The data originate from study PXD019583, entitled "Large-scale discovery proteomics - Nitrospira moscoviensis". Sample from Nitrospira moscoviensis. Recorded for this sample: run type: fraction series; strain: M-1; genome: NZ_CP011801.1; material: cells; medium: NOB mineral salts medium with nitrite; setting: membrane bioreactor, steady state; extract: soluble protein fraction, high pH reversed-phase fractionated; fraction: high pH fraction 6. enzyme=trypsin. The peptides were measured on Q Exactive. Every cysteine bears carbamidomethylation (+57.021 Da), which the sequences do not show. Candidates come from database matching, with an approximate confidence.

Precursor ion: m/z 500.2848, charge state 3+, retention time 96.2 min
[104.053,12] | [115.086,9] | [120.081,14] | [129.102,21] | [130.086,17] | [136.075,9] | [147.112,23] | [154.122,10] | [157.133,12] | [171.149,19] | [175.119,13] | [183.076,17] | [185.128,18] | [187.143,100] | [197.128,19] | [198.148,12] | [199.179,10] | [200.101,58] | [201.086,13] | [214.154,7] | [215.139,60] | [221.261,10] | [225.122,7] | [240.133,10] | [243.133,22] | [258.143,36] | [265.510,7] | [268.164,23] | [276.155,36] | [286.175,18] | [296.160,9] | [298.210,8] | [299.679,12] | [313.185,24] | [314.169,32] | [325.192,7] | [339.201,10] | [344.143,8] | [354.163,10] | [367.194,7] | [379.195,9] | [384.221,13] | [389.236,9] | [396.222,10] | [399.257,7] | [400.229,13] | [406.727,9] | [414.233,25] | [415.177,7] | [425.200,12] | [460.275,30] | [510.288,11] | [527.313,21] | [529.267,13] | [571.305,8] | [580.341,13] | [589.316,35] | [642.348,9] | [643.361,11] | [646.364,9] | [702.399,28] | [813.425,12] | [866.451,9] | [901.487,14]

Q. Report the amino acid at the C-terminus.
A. Lysine, K.

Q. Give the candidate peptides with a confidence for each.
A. TLAQLAAQLEAIEK
Estimated confidence: 99%
Runners-up: none

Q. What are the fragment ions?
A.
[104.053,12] [n/a] | [115.086,9] [n/a] | [120.081,14] [n/a] | [129.102,21] [y1-H2O] | [130.086,17] [y1-NH3] | [136.075,9] [n/a] | [147.112,23] [y1] | [154.122,10] [n/a] | [157.133,12] [LA-CO internal] | [171.149,19] [n/a] | [175.119,13] [n/a] | [183.076,17] [EA-H2O internal] | [185.128,18] [LA internal] | [187.143,100] [a2] | [197.128,19] [b2-H2O] | [198.148,12] [n/a] | [199.179,10] [n/a] | [200.101,58] [AQ internal] | [201.086,13] [EA internal] | [214.154,7] [n/a] | [215.139,60] [b2] | [221.261,10] [n/a] | [225.122,7] [LE-H2O internal] | [240.133,10] [n/a] | [243.133,22] [LE internal] | [258.143,36] [y2-H2O] | [265.510,7] [n/a] | [268.164,23] [b3-H2O] | [276.155,36] [y2] | [286.175,18] [b3] | [296.160,9] [LEA-H2O internal] | [298.210,8] [n/a] | [299.679,12] [n/a] | [313.185,24] [LAQ internal] | [314.169,32] [LEA internal] | [325.192,7] [n/a] | [339.201,10] [n/a] | [344.143,8] [n/a] | [354.163,10] [n/a] | [367.194,7] [n/a] | [379.195,9] [n/a] | [384.221,13] [AQLA internal] | [389.236,9] [y3] | [396.222,10] [b4-H2O] | [399.257,7] [n/a] | [400.229,13] [n/a] | [406.727,9] [y7-H2O^2] | [414.233,25] [b4] | [415.177,7] [n/a] | [425.200,12] [n/a] | [460.275,30] [y4] | [510.288,11] [b5-NH3] | [527.313,21] [b5] | [529.267,13] [n/a] | [571.305,8] [y5-H2O] | [580.341,13] [b6-H2O] | [589.316,35] [y5] | [642.348,9] [n/a] | [643.361,11] [n/a] | [646.364,9] [n/a] | [702.399,28] [y6] | [813.425,12] [y7-NH3] | [866.451,9] [n/a] | [901.487,14] [y8]

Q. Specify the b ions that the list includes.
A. b2, b3, b4 and b5.

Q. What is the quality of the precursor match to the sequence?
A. Calc. m/z 500.2874, error -5.1 ppm.

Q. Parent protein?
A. Uncharacterized protein (NITMOv2_0736, A0A0K2G984), residues 284 to 297.